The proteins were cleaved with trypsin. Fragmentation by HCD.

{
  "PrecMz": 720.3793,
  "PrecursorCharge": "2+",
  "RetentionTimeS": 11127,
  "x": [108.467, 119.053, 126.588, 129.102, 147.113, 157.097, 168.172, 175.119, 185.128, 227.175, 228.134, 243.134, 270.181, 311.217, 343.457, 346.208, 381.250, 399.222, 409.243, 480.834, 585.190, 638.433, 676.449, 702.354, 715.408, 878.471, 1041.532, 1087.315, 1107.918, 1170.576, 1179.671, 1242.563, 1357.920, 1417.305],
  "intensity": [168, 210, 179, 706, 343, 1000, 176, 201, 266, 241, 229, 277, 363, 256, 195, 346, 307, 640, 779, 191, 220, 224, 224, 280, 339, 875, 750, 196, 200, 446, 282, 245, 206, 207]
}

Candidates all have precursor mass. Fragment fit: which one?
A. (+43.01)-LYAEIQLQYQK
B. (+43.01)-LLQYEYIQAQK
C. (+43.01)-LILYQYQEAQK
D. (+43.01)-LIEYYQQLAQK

Option: D; peptide: (+43.01)-LIEYYQQLAQK.

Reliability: 99%
Marked peaks: y1 at 147.113, y3 at 346.208, y6 at 715.408, y7 at 878.471, y8 at 1041.532, y9 at 1170.576, b1 at 157.097, b2 at 270.181, b3 at 399.222, a1 at 129.102, int. LA at 185.128, int. IE at 243.134